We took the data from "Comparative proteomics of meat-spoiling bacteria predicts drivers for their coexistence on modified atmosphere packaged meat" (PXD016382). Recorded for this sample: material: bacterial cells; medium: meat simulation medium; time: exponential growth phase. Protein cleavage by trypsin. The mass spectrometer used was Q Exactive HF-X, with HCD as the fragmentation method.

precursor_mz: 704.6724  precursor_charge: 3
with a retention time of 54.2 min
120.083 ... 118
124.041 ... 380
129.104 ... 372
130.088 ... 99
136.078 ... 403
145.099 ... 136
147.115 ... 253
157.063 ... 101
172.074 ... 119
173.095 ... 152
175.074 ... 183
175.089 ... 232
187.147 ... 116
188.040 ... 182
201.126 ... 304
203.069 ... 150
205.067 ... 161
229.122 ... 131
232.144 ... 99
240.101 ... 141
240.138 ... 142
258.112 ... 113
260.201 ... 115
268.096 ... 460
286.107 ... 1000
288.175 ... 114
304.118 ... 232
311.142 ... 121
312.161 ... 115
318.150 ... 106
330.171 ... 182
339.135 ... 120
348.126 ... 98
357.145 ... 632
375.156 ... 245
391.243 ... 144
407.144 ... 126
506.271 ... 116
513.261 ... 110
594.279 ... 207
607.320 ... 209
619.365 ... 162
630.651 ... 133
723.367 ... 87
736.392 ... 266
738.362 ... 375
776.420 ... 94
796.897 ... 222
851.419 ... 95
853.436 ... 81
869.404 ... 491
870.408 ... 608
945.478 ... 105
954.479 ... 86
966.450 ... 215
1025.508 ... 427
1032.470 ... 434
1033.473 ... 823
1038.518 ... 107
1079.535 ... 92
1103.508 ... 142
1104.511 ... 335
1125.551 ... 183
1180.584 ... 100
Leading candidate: GM[+15.9949]W[+15.9949]LFYEKPETEFFGAK
Match confidence: 40%
Not ruled out: other, 60%
What each peak is:
- Imm-F, 120.083
- y1-H2O, 129.104
- y1-NH3, 130.088
- Imm-Y, 136.078
- y1, 147.115
- y2-NH3, 201.126
- b2, 205.067
- b3, 407.144
- y9++, 513.261
- y12++, 723.367
- y13++, 796.897
- y14++, 853.436
- y15-H2O++, 945.478
- y15++, 954.479
- y9, 1025.508